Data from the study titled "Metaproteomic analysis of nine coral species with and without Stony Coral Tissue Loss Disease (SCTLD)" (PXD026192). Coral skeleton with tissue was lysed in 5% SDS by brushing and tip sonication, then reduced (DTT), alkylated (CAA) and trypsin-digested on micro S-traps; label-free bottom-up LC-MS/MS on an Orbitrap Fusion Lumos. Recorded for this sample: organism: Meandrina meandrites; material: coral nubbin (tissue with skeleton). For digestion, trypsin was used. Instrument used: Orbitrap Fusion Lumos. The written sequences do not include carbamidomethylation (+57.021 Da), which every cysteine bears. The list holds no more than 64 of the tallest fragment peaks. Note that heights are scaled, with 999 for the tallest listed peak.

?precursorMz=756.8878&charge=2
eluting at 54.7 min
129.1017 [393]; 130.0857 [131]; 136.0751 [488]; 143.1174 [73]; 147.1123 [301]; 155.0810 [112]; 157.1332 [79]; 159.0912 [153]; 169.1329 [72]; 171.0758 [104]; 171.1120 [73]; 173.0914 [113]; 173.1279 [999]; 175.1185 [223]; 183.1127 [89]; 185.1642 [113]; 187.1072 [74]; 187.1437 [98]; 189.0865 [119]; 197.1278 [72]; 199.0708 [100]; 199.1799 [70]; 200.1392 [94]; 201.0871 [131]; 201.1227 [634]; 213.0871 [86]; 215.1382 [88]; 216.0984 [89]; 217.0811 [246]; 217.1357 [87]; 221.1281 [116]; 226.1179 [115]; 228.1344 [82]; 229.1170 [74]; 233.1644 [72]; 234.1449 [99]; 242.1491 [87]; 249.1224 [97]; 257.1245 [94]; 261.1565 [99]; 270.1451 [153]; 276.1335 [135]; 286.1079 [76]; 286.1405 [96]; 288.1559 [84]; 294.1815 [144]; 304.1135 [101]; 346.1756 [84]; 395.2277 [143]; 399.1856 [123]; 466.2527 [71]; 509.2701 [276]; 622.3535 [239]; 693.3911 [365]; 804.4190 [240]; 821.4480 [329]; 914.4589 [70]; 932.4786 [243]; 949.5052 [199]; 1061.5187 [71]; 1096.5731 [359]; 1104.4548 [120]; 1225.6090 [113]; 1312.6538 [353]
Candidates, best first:
1. SLSEFQQALNTFK, probability 99%
Formula: C68H105N17O22
Precursor mass error: -0.6 ppm
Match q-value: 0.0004
Order not fixed by the main ion series: S1-L2
Peak identities: 129.1017: y1-H2O, 130.0857: y1-NH3, 147.1123: y1, 173.1279: a2, 183.1127: b2-H2O, 189.0865: internal SE-CO, 199.0708: internal SE-H2O, 200.1392: internal LN-CO, 201.1227: b2, 216.0984: internal NT, 217.0811: internal SE, 221.1281: internal TF-CO, 228.1344: internal LN, 249.1224: internal TF, 257.1245: internal QQ, 270.1451: b3-H2O, 276.1335: internal FQ, 288.1559: b3, 294.1815: y2, 395.2277: y3, 399.1856: b4-H2O, 466.2527: y8-H2O^2, 509.2701: y4, 622.3535: y5, 693.3911: y6, 804.4190: y7-NH3, 821.4480: y7, 932.4786: y8-NH3, 949.5052: y8, 1096.5731: y9, 1225.6090: y10, 1312.6538: y11